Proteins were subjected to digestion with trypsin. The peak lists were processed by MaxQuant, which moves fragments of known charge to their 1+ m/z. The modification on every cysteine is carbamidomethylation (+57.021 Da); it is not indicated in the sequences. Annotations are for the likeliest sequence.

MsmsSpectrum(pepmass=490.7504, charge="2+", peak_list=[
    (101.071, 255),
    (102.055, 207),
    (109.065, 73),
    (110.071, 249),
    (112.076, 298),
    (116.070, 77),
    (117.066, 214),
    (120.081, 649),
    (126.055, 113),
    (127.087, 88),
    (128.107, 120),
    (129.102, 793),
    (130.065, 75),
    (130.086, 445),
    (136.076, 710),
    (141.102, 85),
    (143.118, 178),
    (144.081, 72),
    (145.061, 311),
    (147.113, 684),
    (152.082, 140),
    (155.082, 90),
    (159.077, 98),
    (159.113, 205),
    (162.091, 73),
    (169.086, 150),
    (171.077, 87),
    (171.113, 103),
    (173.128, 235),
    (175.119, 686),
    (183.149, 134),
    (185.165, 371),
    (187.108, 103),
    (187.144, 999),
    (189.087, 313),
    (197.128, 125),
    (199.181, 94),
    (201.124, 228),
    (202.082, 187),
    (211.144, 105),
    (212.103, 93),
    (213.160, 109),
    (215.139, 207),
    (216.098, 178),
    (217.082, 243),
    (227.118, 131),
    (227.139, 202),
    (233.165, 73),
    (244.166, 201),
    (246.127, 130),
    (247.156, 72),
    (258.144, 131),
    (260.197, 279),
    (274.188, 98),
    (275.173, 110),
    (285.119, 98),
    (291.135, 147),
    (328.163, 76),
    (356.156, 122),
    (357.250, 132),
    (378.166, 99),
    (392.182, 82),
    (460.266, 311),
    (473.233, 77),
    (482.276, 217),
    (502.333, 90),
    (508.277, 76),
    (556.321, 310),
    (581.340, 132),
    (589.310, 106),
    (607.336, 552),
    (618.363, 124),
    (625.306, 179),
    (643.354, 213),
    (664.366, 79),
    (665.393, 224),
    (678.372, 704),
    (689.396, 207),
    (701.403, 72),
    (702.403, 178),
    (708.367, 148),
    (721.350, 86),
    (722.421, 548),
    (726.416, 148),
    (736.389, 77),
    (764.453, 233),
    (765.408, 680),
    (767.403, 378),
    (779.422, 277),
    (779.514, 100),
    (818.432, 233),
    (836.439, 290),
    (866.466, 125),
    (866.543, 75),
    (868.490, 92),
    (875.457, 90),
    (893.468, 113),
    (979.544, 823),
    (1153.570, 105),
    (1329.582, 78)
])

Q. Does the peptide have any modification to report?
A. No modifications to list.

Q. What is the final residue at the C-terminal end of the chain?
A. Arginine (R).

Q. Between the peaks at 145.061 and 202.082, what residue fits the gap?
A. The match is glycine (G): gap 57.021, residue mass 57.021.

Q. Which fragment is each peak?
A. y1 +R = 175.12, y2 +V = 274.19, y3 +W = 460.27, y4 +F = 607.34, y5 +A = 678.37, y6 +T = 779.42, y7 +G = 836.44, y8 +G = 893.47, b2 +SG = 145.06, b3 +G = 202.08, y7-18 = 818.43, y8-18 = 875.46, b4-18 = 285.12, b5-18 = 356.16, a2 = 117.07, internal-GGT = 216.10, imm. F = 120.08

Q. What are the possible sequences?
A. SGGTAFWVR, probability 99%

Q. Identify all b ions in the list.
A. b2 and b3.

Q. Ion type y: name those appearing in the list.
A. y1, y2, y3, y4, y5, y6, y7 and y8.

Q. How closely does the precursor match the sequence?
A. The calculated m/z equals 490.7511; accordingly, the error equals -1.3 ppm.

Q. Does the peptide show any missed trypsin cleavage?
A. No, none.